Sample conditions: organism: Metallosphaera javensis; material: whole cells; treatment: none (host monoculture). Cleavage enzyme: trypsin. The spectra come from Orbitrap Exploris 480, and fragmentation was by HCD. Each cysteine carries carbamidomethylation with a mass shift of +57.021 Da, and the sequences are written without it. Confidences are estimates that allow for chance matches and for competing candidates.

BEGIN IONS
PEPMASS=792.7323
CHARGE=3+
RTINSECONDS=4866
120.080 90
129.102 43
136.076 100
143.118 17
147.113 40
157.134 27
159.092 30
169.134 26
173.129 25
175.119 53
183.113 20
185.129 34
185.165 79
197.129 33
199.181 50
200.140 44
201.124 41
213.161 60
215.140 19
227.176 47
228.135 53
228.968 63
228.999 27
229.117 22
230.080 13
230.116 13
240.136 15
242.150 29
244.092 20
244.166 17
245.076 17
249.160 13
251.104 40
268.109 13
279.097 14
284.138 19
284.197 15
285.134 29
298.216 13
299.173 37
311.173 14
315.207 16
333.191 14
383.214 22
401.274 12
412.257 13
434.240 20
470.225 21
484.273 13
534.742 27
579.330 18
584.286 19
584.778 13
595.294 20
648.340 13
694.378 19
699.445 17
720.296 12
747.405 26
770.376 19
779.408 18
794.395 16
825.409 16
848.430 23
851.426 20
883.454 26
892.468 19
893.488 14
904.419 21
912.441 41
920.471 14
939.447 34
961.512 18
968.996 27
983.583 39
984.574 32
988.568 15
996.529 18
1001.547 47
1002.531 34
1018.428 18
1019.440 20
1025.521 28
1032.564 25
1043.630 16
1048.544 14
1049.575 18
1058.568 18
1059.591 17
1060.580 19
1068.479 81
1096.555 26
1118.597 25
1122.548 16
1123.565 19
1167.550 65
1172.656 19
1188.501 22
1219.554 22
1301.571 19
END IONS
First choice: FHPNVTQDEVIALSMIM[Oxidation]TWK
Probability: 70%
Also possible: FHPNVTQDEVIALSM[Oxidation]IMTWK, probability 30%
Measured neutral mass: 2375.175 Da
What each peak is under the best match:
y1: 147.113
y2: 333.191
y3: 434.240
y6: 825.409
y7: 912.441
y8: 1025.521
y9: 1096.555
b2: 285.134
b5: 595.294
b8: 939.447
b8^2: 470.225
b9: 1068.479
b9^2: 534.742
b10: 1167.550
b10^2: 584.286
y1-H2O: 129.102
y9-CH4SO: 1032.564
internal VIA: 284.197
internal IAL: 298.216
internal PNV: 311.173
immonium F: 120.080
immonium W: 159.092